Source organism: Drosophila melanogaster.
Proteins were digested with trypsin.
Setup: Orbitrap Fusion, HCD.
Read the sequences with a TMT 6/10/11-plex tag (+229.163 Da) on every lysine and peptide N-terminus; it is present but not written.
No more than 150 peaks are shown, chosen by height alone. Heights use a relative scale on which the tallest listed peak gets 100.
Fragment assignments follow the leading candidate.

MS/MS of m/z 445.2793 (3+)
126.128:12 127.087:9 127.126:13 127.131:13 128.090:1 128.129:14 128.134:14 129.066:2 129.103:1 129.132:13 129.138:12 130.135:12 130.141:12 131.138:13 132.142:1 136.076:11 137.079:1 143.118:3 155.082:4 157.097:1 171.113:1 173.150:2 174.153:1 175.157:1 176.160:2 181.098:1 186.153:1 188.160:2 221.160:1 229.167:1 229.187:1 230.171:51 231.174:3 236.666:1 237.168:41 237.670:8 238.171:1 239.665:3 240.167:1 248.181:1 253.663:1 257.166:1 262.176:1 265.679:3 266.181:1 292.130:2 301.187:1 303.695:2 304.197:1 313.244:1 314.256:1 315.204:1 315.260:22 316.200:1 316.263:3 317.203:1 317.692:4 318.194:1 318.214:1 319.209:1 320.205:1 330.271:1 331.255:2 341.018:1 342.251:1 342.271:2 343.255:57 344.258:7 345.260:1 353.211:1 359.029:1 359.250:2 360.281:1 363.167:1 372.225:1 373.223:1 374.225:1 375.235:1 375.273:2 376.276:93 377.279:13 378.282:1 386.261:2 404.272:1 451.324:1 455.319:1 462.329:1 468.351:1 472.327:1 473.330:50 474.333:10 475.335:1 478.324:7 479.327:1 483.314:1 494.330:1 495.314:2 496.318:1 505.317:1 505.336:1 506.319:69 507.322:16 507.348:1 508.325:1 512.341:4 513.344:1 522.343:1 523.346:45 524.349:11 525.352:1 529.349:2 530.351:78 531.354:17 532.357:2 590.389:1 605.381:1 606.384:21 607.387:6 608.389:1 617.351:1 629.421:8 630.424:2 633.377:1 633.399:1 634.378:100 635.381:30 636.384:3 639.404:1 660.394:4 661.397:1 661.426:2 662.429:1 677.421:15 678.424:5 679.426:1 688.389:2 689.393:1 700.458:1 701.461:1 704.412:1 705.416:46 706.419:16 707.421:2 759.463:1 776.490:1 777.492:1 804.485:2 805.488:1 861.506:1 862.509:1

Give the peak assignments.
126.128 = tag reporter, 127.087 = int. GP-CO, 127.126 = tag reporter, 127.131 = tag reporter, 128.090 = int. GP-CO M+1, 128.129 = tag reporter, 128.134 = tag reporter, 129.103 = int. VG-CO, 129.132 = tag reporter, 129.138 = tag reporter, 130.135 = tag reporter, 130.141 = tag reporter, 131.138 = tag reporter, 132.142 = tag reporter M+1, 136.076 = immonium Y, 137.079 = immonium Y M+1, 143.118 = int. AV-CO, 155.082 = int. GP, 157.097 = int. VG, 171.113 = int. AV, 230.171 = intact tag, 231.174 = intact tag M+1, 237.168 = y2(2+), 237.670 = y2(2+) M+1, 238.171 = y2(2+) M+2, 257.166 = y3-NH3(2+), 265.679 = y3(2+), 266.181 = y3(2+) M+1, 292.130 = int. YQ, 315.260 = a1, 316.263 = a1 M+1, 343.255 = b1, 344.258 = b1 M+1, 345.260 = b1 M+2, 359.250 = y1-NH3, 363.167 = int. YQA, 376.276 = y1, 377.279 = y1 M+1, 378.282 = y1 M+2, 455.319 = y2-H2O, 473.330 = y2, 474.333 = y2 M+1, 475.335 = y2 M+2, 478.324 = a2, 479.327 = a2 M+1, 506.319 = b2, 507.322 = b2 M+1, 508.325 = b2 M+2, 512.341 = y3-H2O, 513.344 = y3-H2O M+1, 530.351 = y3, 531.354 = y3 M+1, 532.357 = y3 M+2, 606.384 = a3, 607.387 = a3 M+1, 608.389 = a3 M+2, 617.351 = b3-NH3, 629.421 = y4, 630.424 = y4 M+1, 634.378 = b3, 635.381 = b3 M+1, 636.384 = b3 M+2, 677.421 = a4, 678.424 = a4 M+1, 679.426 = a4 M+2, 688.389 = b4-NH3, 689.393 = b4-NH3 M+1, 700.458 = y5, 701.461 = y5 M+1, 705.416 = b4, 706.419 = b4 M+1, 707.421 = b4 M+2, 776.490 = a5, 777.492 = a5 M+1, 804.485 = b5, 805.488 = b5 M+1, 861.506 = b6, 862.509 = b6 M+1

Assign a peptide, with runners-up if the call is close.
IYQAVGPK [high]